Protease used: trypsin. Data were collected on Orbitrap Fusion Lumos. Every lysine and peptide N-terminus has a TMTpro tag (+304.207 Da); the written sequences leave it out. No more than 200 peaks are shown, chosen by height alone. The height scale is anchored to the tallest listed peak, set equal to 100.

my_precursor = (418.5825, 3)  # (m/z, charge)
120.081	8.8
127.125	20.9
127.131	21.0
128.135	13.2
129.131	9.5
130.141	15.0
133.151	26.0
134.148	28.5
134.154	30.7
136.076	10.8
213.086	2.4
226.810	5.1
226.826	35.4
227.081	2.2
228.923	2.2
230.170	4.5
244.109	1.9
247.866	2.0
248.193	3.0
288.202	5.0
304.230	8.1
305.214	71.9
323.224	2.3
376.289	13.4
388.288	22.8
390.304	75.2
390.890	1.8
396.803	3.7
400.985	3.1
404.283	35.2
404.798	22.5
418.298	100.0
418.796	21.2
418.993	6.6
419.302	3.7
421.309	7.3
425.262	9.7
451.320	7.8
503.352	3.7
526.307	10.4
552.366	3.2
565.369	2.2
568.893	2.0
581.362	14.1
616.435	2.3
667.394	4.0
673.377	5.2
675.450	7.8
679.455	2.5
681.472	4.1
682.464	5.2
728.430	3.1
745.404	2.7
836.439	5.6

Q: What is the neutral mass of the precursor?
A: First m/z − 1.00728, then × 3: 1252.726 Da.

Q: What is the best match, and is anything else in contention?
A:
- IYFTHLR | high, 98%

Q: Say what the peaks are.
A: imm F (120.081), tag reporter (127.125), tag reporter (127.131), tag reporter (128.135), tag reporter (129.131), tag reporter (130.141), tag reporter (133.151), tag reporter (134.148), tag reporter (134.154), imm Y (136.076), y2 (288.202), cleaved tag (305.214), a1 (390.304), y3 (425.262), y4 (526.307), b2 (581.362), y5 (673.377), b3 (728.430), y6 (836.439)

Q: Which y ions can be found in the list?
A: y2, y3, y4, y5 and y6.

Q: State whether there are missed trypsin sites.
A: None were missed.